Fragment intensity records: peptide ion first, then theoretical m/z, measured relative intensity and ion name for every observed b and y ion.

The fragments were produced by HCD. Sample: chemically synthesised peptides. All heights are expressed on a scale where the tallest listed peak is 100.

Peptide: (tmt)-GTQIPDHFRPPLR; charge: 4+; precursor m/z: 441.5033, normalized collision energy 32
[175.119 12] "y(1)"
[287.192 2] "b(1)"
[308.184 3] "y(7)^3"
[378.877 10] "y(9)^3"
[388.239 16] "b(2)"
[393.243 3] "y(6)^2"
[461.772 50] "y(7)^2"
[482.309 11] "y(4)"
[516.298 72] "b(3)"
[519.286 13] "y(8)^2"
[567.812 100] "y(9)^2"
[624.354 4] "y(10)^2"
[629.382 5] "b(4)"

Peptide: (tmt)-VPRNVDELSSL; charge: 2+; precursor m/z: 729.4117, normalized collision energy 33
[132.102 9] "y(1)"
[219.134 26] "y(2)"
[306.166 7] "y(3)"
[329.239 44] "b(1)"
[398.256 4] "b(5)^2"
[419.250 1] "y(4)"
[455.769 100] "b(6)^2"
[520.290 50] "b(7)^2"
[576.832 29] "b(8)^2"
[582.393 1] "b(3)"
[620.348 42] "b(9)^2"
[663.864 27] "b(10)^2"
[910.531 5] "b(6)"
[1039.573 6] "b(7)"
[1129.585 20] "y(10)"
[1152.657 5] "b(8)"
[1239.689 3] "b(9)"

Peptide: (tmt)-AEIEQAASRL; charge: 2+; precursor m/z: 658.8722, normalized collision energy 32
[132.102 3] "y(1)"
[288.203 6] "y(2)"
[301.207 44] "b(1)"
[375.235 8] "y(3)"
[430.250 67] "b(2)"
[446.272 8] "y(4)"
[517.309 11] "y(5)"
[543.334 31] "b(3)"
[593.325 100] "b(9)^2"
[645.368 44] "y(6)"
[672.377 56] "b(4)"
[774.410 19] "y(7)"
[800.435 21] "b(5)"
[871.472 24] "b(6)"
[887.495 22] "y(8)"
[942.509 21] "b(7)"
[1016.537 20] "y(9)"
[1029.541 8] "b(8)"

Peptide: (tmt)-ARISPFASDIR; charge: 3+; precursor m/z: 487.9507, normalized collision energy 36
[175.119 19] "y(1)"
[229.158 7] "b(2)^2"
[288.203 100] "y(2)"
[329.216 4] "b(4)^2"
[403.214 2] "y(7)^2"
[451.276 8] "b(6)^2"
[457.308 1] "b(2)"
[486.795 8] "b(7)^2"
[490.262 2] "y(4)"
[530.311 6] "b(8)^2"
[561.299 6] "y(5)"
[587.825 83] "b(9)^2"
[644.367 1] "b(10)^2"
[708.367 5] "y(6)"
[805.420 7] "y(7)"
[892.452 2] "y(8)"
[901.546 2] "b(6)"
[1174.642 1] "b(9)"

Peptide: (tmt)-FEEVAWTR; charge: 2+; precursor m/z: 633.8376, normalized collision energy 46
[175.119 61] "y(1)"
[276.167 9] "y(2)"
[377.239 20] "b(1)"
[462.246 4] "y(3)"
[506.281 43] "b(2)"
[533.283 6] "y(4)"
[632.352 11] "y(5)"
[635.324 100] "b(3)"
[734.392 33] "b(4)"
[761.394 8] "y(6)"
[805.429 15] "b(5)"
[890.437 5] "y(7)"

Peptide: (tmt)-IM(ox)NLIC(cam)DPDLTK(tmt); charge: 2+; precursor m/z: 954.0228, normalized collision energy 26
[343.254 13] "b(1)"
[376.276 12] "y(1)"
[477.323 7] "y(2)"
[490.290 4] "b(2)"
[590.407 34] "y(3)"
[604.333 3] "b(3)"
[717.417 8] "b(4)"
[782.899 2] "y(11)^2"
[802.487 100] "y(5)"
[830.501 13] "b(5)"
[917.514 6] "y(6)"
[990.531 4] "b(6)"
[1077.545 13] "y(7)"
[1105.558 60] "b(7)"
[1190.629 8] "y(8)"
[1303.713 2] "y(9)"
[1317.638 15] "b(9)"
[1417.756 3] "y(10)"
[1430.722 3] "b(10)"
[1531.770 2] "b(11)"
[1564.791 3] "y(11)"

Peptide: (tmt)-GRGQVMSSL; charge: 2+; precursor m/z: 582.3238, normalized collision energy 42
[132.102 59] "y(1)"
[219.134 100] "y(2)"
[314.690 56] "b(4)^2"
[364.224 68] "b(5)^2"
[429.745 79] "b(6)^2"
[443.293 18] "b(2)"
[473.261 71] "b(7)^2"
[500.314 59] "b(3)"
[516.777 50] "b(8)^2"
[628.373 35] "b(4)"
[727.441 44] "b(5)"
[858.482 15] "b(6)"

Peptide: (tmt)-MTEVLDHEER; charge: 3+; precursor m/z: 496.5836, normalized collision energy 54
[175.119 89] "y(1)"
[285.635 10] "y(4)^2"
[304.162 53] "y(2)"
[361.211 100] "b(1)"
[433.204 20] "y(3)"
[449.225 1] "y(7)^2"
[462.258 63] "b(2)"
[570.263 19] "y(4)"
[591.301 55] "b(3)"
[685.290 3] "y(5)"
[690.369 4] "b(4)"
[798.374 1] "y(6)"

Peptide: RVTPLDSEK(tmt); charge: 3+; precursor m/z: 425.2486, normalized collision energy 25
[227.642 11] "b(4)^2"
[256.177 4] "b(2)"
[296.679 7] "y(3)^2"
[357.224 61] "b(3)"
[376.276 100] "y(1)"
[454.277 4] "b(4)"
[459.261 2] "y(6)^2"
[505.318 35] "y(2)"
[567.361 33] "b(5)"
[592.350 33] "y(3)"
[682.388 46] "b(6)"
[707.377 28] "y(4)"
[769.420 9] "b(7)"

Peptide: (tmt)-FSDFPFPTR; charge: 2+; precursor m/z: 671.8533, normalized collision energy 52
[175.119 48] "y(1)"
[276.167 2] "y(2)"
[373.219 14] "y(3)"
[377.239 14] "b(1)"
[464.271 12] "b(2)"
[520.288 3] "y(4)"
[579.298 100] "b(3)"
[617.341 6] "y(5)"
[726.366 14] "b(4)"
[764.409 11] "y(6)"
[823.419 1] "b(5)"

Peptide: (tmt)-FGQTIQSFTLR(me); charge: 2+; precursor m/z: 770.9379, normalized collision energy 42
[189.135 100] "y(1)"
[302.219 10] "y(2)"
[377.239 30] "b(1)"
[383.216 2] "y(6)^2"
[403.266 4] "y(3)"
[434.260 18] "b(2)"
[550.335 4] "y(4)"
[562.319 27] "b(3)"
[637.367 6] "y(5)"
[663.366 39] "b(4)"
[765.425 4] "y(6)"
[776.450 18] "b(5)"
[878.509 3] "y(7)"
[904.509 10] "b(6)"
[979.557 3] "y(8)"
[991.541 7] "b(7)"
[1107.616 1] "y(9)"
[1138.609 2] "b(8)"
[1164.637 6] "y(10)"
[1239.657 1] "b(9)"